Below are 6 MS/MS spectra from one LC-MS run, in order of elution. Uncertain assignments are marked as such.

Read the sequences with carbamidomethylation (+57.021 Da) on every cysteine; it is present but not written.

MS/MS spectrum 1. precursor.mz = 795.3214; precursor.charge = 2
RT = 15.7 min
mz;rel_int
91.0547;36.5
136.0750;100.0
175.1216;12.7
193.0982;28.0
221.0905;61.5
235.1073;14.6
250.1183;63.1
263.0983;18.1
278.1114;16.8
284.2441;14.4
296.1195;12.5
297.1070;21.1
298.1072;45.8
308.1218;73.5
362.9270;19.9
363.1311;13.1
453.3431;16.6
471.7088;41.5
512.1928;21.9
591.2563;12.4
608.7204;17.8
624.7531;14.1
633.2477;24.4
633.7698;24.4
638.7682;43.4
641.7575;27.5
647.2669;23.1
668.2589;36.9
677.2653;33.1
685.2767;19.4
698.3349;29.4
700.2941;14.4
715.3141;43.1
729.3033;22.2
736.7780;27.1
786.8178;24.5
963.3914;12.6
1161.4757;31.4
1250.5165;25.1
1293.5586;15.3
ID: GYSPDKDWETNYD 50%
Identified fragments:
297.1070	y2
512.1928	y4
641.7575	y10^2
685.2767	y11^2
221.0905	b2
308.1218	b3
647.2669	b11^2
633.2477	y10-NH3^2
1161.4757	b10-H2O
193.0982	a2
786.8178	prec-NH3^2
250.1183	int. NY-CO
278.1114	int. NY
136.0750	Y immonium

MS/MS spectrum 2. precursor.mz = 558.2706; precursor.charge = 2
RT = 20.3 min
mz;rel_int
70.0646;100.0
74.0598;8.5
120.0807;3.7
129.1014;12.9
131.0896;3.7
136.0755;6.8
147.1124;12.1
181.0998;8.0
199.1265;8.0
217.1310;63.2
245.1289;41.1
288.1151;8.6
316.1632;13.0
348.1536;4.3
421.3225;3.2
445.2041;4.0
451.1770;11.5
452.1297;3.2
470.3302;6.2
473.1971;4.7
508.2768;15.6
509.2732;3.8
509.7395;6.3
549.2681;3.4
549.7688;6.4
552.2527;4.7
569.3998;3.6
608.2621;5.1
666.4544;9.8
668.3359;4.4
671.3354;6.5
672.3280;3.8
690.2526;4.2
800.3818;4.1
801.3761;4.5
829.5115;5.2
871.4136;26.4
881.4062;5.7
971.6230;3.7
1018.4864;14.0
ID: PFAEYPTYK 99%
Identified fragments:
147.1124	y1
508.2768	y4
671.3354	y5
800.3818	y6
871.4136	y7
1018.4864	y8
509.7395	y8^2
245.1289	b2
316.1632	b3
445.2041	b4
608.2621	b5
129.1014	y1-H2O
217.1310	a2
549.2681	prec-H2O^2
549.7688	prec-NH3^2
348.1536	int. FAE
70.0646	P immonium
74.0598	T immonium
120.0807	F immonium
136.0755	Y immonium

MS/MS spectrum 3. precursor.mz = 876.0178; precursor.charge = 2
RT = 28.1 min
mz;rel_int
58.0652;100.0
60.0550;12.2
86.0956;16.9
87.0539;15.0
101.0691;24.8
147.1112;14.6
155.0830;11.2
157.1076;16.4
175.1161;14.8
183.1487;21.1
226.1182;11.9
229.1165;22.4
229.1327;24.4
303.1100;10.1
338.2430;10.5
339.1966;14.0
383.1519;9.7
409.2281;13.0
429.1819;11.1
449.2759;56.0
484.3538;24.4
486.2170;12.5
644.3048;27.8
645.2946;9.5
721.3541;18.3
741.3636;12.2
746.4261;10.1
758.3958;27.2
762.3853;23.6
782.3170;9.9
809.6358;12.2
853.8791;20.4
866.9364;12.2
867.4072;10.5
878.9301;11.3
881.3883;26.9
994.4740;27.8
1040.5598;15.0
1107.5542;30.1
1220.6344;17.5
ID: RFPAVLPQMPLQLIK 45%
Identified fragments:
147.1112	y1
1040.5598	b9
746.4261	b13^2
86.0956	L/I immonium

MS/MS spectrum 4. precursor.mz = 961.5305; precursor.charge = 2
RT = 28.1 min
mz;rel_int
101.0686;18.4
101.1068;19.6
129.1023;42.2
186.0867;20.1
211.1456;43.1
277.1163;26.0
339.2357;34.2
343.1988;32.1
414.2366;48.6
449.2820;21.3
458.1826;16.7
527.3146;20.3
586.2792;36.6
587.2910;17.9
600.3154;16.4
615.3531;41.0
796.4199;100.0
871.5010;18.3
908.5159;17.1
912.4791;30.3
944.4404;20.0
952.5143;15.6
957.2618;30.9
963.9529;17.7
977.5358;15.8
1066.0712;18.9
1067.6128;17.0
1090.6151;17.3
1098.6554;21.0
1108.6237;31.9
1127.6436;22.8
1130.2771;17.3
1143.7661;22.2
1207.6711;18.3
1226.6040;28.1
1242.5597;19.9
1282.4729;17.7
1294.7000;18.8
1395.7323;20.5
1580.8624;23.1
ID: LTQALTGQLSIPIKFEY 90%
Identified fragments:
458.1826	y3
586.2792	y4
796.4199	y6
1294.7000	y11
1395.7323	y12
343.1988	b3
414.2366	b4
527.3146	b5
908.5159	b9-H2O
1108.6237	b11-H2O
952.5143	prec-H2O^2
339.2357	int. PIK
101.1068	K immonium

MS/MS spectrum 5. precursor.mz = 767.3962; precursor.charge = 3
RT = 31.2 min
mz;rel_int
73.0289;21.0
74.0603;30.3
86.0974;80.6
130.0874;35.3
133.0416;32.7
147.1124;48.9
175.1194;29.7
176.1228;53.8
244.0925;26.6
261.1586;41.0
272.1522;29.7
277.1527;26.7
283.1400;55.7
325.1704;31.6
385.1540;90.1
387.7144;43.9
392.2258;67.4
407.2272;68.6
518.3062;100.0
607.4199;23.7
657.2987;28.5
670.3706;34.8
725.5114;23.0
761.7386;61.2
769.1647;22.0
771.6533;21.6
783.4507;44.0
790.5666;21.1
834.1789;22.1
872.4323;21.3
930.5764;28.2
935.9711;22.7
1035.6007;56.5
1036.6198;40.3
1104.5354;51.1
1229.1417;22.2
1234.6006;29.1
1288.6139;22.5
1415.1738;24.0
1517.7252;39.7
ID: none found

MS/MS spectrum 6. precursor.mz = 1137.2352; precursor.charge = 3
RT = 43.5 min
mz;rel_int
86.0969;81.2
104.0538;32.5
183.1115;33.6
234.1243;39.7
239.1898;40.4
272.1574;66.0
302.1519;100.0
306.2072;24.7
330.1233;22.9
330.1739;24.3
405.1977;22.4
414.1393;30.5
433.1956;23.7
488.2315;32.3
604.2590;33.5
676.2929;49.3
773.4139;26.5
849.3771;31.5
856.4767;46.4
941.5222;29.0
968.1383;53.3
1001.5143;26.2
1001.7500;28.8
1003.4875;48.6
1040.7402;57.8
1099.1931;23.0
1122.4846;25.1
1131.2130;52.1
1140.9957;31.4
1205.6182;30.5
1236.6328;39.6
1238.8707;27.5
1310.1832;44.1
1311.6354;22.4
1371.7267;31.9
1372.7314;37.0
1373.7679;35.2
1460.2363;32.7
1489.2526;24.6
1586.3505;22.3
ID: IGMMGWNFGQFEEGILNISLAVLDHSLNFR selected as M+1 90%
Identified fragments:
773.4139	y6
1001.5143	y8
1371.7267	y12
856.4767	y15^2
941.5222	y17^2
1236.6328	y22^2
1310.1832	y23^2
1460.2363	y25^2
302.1519	b3
433.1956	b4
676.2929	b6
1122.4846	b10
405.1977	a4
1131.2130	prec-NH3^3
272.1574	int. SLA
86.0969	L/I immonium
104.0538	M immonium
1372.7314	y12 13C

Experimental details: Protease for the digest: trypsin. Tandem mass spectra were obtained by CID.